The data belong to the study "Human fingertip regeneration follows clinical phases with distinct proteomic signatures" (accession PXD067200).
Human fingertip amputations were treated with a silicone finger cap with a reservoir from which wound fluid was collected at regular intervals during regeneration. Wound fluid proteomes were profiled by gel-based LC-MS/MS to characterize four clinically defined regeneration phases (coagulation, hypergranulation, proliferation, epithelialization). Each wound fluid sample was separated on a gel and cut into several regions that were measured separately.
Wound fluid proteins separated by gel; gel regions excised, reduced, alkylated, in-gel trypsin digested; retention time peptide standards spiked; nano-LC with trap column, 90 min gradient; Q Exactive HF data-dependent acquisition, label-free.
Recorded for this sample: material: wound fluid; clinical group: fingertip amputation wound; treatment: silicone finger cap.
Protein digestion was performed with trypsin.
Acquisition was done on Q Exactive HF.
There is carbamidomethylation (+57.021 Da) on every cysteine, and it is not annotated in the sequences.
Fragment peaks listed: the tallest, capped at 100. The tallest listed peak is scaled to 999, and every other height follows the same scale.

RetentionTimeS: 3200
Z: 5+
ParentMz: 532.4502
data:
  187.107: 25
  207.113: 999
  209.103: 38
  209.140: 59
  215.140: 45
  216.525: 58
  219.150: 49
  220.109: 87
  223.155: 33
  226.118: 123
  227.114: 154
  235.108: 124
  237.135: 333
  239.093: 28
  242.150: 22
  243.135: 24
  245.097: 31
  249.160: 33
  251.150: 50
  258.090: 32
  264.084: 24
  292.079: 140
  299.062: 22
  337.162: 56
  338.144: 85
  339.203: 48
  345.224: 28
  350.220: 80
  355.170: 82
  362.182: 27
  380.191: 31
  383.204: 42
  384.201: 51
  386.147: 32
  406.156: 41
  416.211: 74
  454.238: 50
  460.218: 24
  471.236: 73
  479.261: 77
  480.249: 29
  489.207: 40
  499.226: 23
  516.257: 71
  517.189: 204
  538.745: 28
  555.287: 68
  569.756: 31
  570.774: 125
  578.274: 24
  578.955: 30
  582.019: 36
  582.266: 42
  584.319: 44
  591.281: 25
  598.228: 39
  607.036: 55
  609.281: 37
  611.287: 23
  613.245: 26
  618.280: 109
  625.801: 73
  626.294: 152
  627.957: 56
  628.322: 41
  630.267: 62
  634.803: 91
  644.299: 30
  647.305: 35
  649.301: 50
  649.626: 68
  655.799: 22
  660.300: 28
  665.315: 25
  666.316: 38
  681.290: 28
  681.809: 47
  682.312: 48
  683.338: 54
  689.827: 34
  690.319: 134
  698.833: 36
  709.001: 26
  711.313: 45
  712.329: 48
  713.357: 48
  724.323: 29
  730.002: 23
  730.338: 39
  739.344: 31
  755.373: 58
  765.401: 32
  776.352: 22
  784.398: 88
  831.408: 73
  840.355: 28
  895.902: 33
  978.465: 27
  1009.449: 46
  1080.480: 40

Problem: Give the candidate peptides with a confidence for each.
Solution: SFVHLEPM(+15.99)SHELPCGHTQTVQAH (confidence 90%)

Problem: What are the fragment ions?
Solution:
mz,ion
227.114,y2+
355.170,y3+
454.238,y4+
555.287,y5+
683.338,y6+
784.398,y7+
978.465,y9+
569.756,y10++
618.280,y11++
739.344,y13++
649.301,y17+++
730.002,y19+++
235.108,b2+
471.236,b4+
584.319,b5+
713.357,b6+
591.281,b10++
655.799,b11++
712.329,b12++
209.103,y2-H2O+
337.162,y3-H2O+
338.144,y3-NH3+
666.316,y6-NH3+
609.281,y11-H2O++
730.338,y13-H2O++
582.266,b10-H2O++
207.113,a2+
350.220,int. VHL
362.182,int. HLE-H2O
380.191,int. HLE
384.201,int. FVH
479.261,int. VHLE
598.228,int. PM(+15.99)SHE
711.313,int. PM(+15.99)SHEL

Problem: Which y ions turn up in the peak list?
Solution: y2, y3, y4, y5, y6, y7, y9, y10, y11, y13, y17 and y19.